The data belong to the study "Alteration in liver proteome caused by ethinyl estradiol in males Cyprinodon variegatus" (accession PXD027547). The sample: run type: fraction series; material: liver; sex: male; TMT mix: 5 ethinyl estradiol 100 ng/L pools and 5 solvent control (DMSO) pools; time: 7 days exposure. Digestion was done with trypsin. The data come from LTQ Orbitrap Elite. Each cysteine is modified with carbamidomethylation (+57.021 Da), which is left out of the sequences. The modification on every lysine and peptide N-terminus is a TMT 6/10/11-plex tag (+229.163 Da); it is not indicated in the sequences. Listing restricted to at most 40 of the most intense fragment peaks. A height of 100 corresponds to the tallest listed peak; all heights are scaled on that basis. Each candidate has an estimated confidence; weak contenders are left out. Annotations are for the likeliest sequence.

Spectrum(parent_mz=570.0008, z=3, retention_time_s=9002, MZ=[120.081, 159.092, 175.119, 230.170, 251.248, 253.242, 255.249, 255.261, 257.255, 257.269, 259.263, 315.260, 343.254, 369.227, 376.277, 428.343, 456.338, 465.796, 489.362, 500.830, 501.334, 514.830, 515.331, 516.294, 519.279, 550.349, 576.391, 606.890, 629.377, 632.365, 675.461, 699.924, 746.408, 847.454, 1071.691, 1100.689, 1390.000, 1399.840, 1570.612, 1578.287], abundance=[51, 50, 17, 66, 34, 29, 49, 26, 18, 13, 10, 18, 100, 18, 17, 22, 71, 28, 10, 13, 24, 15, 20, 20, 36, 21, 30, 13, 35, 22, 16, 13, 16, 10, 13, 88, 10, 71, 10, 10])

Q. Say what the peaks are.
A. 376.277: y1 +K | 489.362: y2 +L | 576.391: y3 +S | 675.461: y4 +V | 519.279: b3 +ASM | 632.365: b4 +L | 746.408: b5 +N | 847.454: b6 +T | 159.092: imm(W) | 230.170: tag ion

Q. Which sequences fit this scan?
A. ASMLNTWVSLK 0.99

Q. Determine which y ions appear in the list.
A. y1, y2, y3 and y4.

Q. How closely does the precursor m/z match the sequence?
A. Error +0.6 ppm vs. calculated m/z 570.0004.

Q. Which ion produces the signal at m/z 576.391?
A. The ion y3 accounts for m/z 576.391: the last 3 residues (SLK), charge 1+.